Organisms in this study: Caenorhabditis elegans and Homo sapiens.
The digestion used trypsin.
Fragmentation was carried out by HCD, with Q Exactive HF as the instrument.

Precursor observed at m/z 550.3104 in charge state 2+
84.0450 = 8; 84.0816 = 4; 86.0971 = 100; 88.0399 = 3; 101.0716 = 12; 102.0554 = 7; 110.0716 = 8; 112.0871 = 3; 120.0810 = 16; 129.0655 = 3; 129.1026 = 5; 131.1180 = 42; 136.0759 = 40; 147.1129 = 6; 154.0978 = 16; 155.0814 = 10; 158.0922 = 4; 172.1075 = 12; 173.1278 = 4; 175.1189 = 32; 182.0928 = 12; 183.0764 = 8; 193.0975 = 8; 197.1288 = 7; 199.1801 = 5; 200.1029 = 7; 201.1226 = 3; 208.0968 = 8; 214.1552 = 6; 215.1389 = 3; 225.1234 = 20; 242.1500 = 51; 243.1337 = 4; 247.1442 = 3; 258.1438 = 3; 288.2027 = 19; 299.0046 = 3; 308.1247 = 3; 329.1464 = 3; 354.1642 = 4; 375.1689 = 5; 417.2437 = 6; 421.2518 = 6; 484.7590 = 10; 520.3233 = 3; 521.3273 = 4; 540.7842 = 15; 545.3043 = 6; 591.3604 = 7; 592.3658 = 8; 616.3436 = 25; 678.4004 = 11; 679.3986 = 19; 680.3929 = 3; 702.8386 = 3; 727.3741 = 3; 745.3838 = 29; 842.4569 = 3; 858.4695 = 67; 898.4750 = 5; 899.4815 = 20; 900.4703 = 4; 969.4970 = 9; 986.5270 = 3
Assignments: y1 175.1189, y2 288.2027, y3 417.2437, y4 545.3043, y5 616.3436, y6 745.3838, y7 858.4695, y8 986.5270, b2 242.1500, y1-17 158.0922, y6-18 727.3741, y8-17 969.4970, y8-18^2 484.7590, b2-17 225.1234, a2 214.1552, internal AQ-28 172.1075, internal AQ 200.1029, internal LE-28 215.1389, internal LE 243.1337, internal EAQ 329.1464, immonium E-18 84.0450, immonium L/I 86.0971, immonium Q 101.0716, immonium E 102.0554, immonium R-17 112.0871
Peptide call: LQLEAQELR
Confidence: near certain, 99%
Close rivals: none close
Mods: none | Mass error: +2.7 ppm | Backbone bonds with an ion: 8 of 8 | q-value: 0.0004 | From protein: Probable V-type proton ATPase subunit H 2 (vha-15, Q22494) | Protein positions: 21-29 | Protein's organism: Caenorhabditis elegans | Order not fixed by the main ion series: none